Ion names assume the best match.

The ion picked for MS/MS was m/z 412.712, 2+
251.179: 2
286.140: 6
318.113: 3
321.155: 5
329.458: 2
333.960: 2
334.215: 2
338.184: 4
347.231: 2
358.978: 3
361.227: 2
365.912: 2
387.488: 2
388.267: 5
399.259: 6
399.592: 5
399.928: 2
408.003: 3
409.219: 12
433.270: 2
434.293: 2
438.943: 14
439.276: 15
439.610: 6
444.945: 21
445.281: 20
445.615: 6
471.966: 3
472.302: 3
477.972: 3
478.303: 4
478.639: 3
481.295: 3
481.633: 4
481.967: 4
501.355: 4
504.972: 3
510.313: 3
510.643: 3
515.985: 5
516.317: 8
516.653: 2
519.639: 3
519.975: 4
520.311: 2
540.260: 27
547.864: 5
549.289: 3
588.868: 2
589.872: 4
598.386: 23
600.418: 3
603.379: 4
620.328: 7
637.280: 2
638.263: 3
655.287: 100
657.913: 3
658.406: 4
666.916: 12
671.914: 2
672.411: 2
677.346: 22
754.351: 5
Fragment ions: 347.231 y3, 549.289 y5, 620.328 y6, 677.346 y7
Suggested sequence: FGASDSLK
Certainty: favoured
Neutral mass: 823.409 Da

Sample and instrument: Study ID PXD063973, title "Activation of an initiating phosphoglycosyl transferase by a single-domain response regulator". Taxon: Myxococcus xanthus DK 1622. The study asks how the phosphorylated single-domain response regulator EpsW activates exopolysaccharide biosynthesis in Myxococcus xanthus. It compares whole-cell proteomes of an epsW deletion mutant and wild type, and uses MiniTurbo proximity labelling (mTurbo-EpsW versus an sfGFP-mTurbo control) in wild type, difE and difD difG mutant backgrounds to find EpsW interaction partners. Enzymatic digestion was performed using trypsin. Spectra were recorded on Orbitrap Exploris 480 using HCD fragmentation.